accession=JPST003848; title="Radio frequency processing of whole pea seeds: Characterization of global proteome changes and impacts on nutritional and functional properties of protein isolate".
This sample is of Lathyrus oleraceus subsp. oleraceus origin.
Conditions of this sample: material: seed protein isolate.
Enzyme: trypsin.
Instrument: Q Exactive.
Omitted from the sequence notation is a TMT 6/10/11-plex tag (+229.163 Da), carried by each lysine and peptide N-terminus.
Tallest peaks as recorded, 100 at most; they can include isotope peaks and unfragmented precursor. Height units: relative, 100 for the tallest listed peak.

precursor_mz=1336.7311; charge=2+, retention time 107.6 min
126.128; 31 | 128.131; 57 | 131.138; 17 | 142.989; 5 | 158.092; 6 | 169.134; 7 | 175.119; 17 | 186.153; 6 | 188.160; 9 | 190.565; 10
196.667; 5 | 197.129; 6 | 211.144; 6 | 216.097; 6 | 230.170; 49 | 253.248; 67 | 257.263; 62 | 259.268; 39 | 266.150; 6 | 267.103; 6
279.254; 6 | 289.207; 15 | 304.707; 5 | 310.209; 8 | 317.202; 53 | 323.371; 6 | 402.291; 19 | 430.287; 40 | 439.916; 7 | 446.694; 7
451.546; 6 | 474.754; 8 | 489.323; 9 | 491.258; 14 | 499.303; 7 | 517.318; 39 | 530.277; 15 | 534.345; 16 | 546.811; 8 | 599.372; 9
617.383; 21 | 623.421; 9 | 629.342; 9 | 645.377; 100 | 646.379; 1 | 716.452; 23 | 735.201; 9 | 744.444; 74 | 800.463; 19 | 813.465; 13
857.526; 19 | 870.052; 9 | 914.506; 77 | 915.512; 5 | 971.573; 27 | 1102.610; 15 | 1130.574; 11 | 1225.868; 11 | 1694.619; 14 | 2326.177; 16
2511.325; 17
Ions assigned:
y1	175.119
y5	491.258
y8	800.463
y9	914.506
y11	1130.574
b1	317.202
b2	430.287
b3	517.318
b4	645.377
b5	744.444
b6	857.526
b7	971.573
b8	1102.610
y1-NH3	158.092
b3-H2O	499.303
a1	289.207
a2	402.291
a3	489.323
a4	617.383
a5	716.452
internal-PV-CO	169.134
internal-PV	197.129
internal-SQ	216.097
intact tag	230.170
reporter	126.128
reporter	128.131
reporter	131.138
b4 13C	646.379
y9 13C	915.512
Candidate: SLSQVLNMVDLLTDNPVLSAASR
Reliability: 99%
Modified residues: only the fixed ones | Theoretical neutral mass: 2671.4418 Da | Precursor error: +2.2 ppm | Explained intensity: 65% | Bond coverage: 13 of 22 | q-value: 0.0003 | Stretches of unproven order: V9-L12, T13-D14, P16-L18, S19-S22